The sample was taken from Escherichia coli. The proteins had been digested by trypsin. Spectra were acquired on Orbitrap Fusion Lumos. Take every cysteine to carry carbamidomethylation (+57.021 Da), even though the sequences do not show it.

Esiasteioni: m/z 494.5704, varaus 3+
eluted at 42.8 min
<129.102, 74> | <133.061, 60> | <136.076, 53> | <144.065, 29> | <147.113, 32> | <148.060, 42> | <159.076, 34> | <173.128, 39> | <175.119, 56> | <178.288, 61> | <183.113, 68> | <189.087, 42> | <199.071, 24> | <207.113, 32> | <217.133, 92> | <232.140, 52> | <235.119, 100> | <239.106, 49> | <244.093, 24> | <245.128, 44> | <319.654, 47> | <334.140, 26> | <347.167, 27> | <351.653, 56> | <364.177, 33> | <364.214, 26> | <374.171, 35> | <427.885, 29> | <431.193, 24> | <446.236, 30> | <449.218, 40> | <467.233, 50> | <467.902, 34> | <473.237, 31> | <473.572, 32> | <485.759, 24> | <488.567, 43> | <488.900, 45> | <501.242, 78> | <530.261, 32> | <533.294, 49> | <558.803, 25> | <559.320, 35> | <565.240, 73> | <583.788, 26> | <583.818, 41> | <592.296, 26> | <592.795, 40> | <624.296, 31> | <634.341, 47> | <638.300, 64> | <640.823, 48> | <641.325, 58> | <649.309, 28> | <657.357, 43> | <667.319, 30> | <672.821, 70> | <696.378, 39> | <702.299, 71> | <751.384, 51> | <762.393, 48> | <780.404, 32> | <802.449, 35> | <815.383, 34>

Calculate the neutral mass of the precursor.
A neutral mass of 1480.689 Da follows from (m/z − 1.00728) × 3.

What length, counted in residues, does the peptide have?
12 residues in total.

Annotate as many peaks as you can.
175.119: y1+ +R
565.240: y4+ +NM(+15.99)E
702.299: y5+ +H
351.653: y5++
815.383: y6+ +L
624.296: y10++
672.821: y11++ +P
235.119: b2+ +HP
667.319: b6+
780.404: b7+ +L
501.242: y4-CH4SO+
638.300: y5-CH4SO+
319.654: y5-CH4SO++
751.384: y6-CH4SO+
449.218: y7-NH3++
592.296: y10-CH4SO++
640.823: y11-CH4SO++
364.177: b3-H2O+
649.309: b6-H2O+
762.393: b7-H2O+
473.237: prec-CH4SO+++
488.567: prec-H2O+++
334.140: FEG internal
374.171: PFE internal
431.193: PFEG internal
530.261: PFEGV internal
473.572: prec-CH4SO+++ iso1
488.900: prec-H2O+++ iso1
641.325: y11-CH4SO++ iso1

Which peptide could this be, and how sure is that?
1. HPFEGVLHNM(+15.99)ER (confidence 0.99)

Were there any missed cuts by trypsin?
None were missed.

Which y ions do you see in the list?
y1, y4, y5, y6, y10 and y11.

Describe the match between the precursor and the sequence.
Computed m/z 494.5700, giving +0.8 ppm error.

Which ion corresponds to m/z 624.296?
m/z 624.296 is y10++: the last 10 residues (FEGVLHNMER), charge 2+.